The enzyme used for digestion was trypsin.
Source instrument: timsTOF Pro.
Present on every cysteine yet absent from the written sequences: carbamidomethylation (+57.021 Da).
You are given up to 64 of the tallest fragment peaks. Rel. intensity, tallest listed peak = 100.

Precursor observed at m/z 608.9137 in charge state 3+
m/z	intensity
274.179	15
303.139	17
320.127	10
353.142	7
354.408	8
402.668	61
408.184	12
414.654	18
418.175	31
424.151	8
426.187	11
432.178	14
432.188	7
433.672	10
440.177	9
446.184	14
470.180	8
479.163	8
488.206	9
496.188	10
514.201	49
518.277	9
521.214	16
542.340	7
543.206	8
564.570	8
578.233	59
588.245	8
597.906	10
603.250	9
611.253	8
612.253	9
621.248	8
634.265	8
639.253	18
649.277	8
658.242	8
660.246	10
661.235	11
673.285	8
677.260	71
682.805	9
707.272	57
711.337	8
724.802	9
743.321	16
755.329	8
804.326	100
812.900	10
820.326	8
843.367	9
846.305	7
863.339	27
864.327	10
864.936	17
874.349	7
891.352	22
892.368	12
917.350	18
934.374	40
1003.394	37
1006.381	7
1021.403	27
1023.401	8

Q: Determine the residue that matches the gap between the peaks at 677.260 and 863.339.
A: The distance between the peaks is 186.079, which fits the residue mass of tryptophan (W), 186.079.

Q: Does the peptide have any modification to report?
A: Modifications to report: none.

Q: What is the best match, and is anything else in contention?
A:
  DNFHYWASPEGSMHF 99%

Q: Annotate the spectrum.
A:
* 303.139 = y2
* 402.668 = y7++
* 432.178 = b6++
* 446.184 = y8++
* 496.188 = b4-H2O
* 514.201 = b4
* 521.214 = y4
* 578.233 = y5
* 639.253 = int PEGSMH
* 660.246 = b5-NH3
* 677.260 = b5
* 707.272 = y6
* 724.802 = y12++
* 804.326 = y7
* 846.305 = b6-NH3
* 863.339 = b6
* 891.352 = y8
* 917.350 = b7-NH3
* 934.374 = b7
* 1003.394 = b8-H2O
* 1021.403 = b8

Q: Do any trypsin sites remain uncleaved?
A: The peptide contains none.

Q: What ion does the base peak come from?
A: m/z 804.326, ion y7, the last 7 residues (PEGSMHF), charge 1+.

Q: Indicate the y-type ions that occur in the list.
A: y2, y4, y5, y6, y7, y8 and y12.

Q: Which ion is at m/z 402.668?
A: That's y7++ at m/z 402.668, in other words the last 7 residues (PEGSMHF), charge 2+.